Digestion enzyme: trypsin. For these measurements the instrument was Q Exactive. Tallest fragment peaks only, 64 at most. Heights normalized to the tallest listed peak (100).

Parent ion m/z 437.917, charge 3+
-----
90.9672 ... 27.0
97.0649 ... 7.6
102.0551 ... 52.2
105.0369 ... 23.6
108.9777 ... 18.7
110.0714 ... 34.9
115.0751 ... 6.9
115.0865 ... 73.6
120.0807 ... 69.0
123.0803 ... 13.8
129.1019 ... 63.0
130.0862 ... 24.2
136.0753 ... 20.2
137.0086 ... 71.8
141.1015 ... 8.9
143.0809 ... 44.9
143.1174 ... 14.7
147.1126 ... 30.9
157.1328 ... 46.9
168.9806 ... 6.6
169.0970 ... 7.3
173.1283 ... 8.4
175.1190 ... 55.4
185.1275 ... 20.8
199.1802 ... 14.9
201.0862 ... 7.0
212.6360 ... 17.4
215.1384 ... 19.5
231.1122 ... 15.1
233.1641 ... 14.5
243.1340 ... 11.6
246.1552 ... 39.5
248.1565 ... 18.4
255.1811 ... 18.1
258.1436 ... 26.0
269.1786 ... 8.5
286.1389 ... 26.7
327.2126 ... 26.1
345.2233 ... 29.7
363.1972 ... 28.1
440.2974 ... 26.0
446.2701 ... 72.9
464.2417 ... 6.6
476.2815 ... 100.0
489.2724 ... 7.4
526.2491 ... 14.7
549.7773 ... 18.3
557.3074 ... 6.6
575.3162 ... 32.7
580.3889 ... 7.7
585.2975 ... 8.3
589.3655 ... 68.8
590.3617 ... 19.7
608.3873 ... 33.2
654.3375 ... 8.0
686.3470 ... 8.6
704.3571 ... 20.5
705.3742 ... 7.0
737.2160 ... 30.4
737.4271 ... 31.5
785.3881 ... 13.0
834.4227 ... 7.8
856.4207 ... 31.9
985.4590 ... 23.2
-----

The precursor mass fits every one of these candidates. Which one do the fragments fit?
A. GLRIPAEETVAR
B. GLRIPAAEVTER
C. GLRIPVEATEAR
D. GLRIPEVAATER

Choice A, GLRIPAEETVAR. How many b and y ions does each candidate match? 11 for A, 6 for B, 5 for C and 4 for D.

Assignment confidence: confident
Marked peaks:
mz,ion
102.06,immonium E
143.12,a2
175.12,y1
246.16,y2
269.18,b5^2+
327.21,b3
345.22,y3
440.30,b4
446.27,y4
557.31,y5-18
575.32,y5
580.39,a6
608.39,b6
686.35,y6-18
704.36,y6
737.43,b7
Another precursor seems to contribute: AAALEAMKDYTK, 3+, precursor 437.89. Ions: b2 143.08, y1 147.11, y4 526.25, y6 785.39, y7 856.42, y8 985.46